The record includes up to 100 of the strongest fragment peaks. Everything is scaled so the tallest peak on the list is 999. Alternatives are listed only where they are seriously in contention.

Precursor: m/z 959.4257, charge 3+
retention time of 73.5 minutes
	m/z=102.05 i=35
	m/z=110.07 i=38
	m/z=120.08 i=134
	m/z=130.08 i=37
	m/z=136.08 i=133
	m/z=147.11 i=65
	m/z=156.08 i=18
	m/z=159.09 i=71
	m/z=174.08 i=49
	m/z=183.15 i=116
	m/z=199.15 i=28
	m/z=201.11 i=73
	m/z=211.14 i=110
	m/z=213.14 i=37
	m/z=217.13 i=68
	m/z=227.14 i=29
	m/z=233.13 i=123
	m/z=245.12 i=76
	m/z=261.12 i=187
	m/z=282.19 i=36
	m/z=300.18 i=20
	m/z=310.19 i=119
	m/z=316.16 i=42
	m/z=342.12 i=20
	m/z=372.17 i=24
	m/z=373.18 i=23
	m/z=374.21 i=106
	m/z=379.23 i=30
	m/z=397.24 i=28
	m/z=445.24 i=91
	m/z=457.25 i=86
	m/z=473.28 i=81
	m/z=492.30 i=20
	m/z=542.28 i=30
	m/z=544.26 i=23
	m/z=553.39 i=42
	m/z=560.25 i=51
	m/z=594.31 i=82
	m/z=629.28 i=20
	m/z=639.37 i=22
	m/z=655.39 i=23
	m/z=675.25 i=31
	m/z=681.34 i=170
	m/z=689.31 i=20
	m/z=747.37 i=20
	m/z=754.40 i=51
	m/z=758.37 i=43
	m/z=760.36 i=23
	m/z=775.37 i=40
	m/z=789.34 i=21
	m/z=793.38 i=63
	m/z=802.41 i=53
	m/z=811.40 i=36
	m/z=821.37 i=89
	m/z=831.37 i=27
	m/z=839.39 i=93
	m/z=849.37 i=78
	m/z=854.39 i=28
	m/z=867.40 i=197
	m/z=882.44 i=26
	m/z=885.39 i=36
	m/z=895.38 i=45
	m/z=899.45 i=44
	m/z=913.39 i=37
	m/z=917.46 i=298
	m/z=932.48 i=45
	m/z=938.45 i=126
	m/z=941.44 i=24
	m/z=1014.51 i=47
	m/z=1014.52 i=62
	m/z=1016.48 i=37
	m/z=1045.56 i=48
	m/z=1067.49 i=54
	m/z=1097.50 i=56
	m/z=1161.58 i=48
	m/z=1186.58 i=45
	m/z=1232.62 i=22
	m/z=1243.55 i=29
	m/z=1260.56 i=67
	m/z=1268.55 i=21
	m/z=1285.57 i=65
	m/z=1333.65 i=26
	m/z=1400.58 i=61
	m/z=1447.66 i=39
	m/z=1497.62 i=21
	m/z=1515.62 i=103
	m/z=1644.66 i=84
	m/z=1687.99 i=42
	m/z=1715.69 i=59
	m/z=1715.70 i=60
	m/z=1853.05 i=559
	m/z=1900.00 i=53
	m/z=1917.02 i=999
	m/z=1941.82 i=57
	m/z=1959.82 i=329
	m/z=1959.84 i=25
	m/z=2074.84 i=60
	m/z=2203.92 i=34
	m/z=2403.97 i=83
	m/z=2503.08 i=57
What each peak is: 102.05 (imm. E), 110.07 (imm. H), 120.08 (imm. F), 136.08 (imm. Y), 147.11 (y1), 159.09 (imm. W), 183.15 (internal-PI-CO), 211.14 (internal-PI), 233.13 (a2), 261.12 (b2), 372.17 (internal-SHF), 374.21 (b3), 457.25 (y3), 473.28 (b4), 594.31 (y4), 639.37 (internal-PIVSIE), 655.39 (b6-H2O), 681.34 (y5), 867.40 (y6), 899.45 (b8-H2O), 917.46 (b8), 938.45 (y7), 1014.52 (b9), 1067.49 (y8), 1161.58 (b10), 1232.62 (b11), 1243.55 (y20-NH3++), 1268.55 (y9-NH3), 1285.57 (y9), 1400.58 (y10), 1497.62 (y11-H2O), 1515.62 (y11), 1644.66 (y12), 1715.70 (y13), 1941.82 (y15-H2O), 1959.82 (y15), 2074.84 (y16), 2203.92 (y17), 2403.97 (y19), 2503.08 (y20)
Suggested sequence: YPIVSIEDPFAEDDW(diox)EAWSHFYK
How sure: probable
Could also be: none in contention
Modifications: dioxidation on W15
Formula: C136H178N28O42
Monoisotopic mass: 2875.2653 Da
Mass error: -3.5 ppm
Share of listed intensity explained: 47%
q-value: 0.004
Measured neutral mass: 2875.255 Da

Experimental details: The enzyme used for digestion was trypsin.